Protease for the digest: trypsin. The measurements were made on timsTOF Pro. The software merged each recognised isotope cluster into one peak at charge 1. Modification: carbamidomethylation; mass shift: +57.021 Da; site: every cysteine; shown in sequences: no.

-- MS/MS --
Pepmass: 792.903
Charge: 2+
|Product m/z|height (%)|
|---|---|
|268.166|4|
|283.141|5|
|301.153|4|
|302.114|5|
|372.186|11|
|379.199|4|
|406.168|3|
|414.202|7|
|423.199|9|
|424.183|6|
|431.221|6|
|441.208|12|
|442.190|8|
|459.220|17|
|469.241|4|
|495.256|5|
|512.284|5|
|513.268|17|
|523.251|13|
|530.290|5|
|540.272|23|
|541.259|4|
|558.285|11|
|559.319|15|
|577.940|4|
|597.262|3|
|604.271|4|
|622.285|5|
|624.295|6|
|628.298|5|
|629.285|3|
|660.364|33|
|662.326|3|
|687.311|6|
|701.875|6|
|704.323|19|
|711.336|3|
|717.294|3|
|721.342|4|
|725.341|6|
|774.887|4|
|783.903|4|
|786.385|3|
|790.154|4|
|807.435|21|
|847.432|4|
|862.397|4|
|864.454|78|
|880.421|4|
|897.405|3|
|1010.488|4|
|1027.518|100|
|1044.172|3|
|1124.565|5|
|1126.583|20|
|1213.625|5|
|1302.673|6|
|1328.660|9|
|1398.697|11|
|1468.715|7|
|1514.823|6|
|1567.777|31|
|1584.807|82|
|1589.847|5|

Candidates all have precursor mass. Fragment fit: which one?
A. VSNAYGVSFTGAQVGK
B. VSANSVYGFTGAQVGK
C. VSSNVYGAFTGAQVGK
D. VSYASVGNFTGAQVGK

Best fit: B

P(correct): 0.99
Ion assignments: 559.319 = y6, 660.364 = y7, 807.435 = y8, 864.454 = y9, 1027.518 = y10, 1126.583 = y11, 1213.625 = y12, 1398.697 = y14, 372.186 = b4, 459.220 = b5, 558.285 = b6, 721.342 = b7, 847.432 = y9-NH3, 1010.488 = y10-NH3, 1468.715 = y15-NH3, 441.208 = b5-H2O, 442.190 = b5-NH3, 540.272 = b6-H2O, 541.259 = b6-NH3, 704.323 = b7-NH3, 431.221 = a5, 530.290 = a6, 783.903 = precursor-H2O²⁺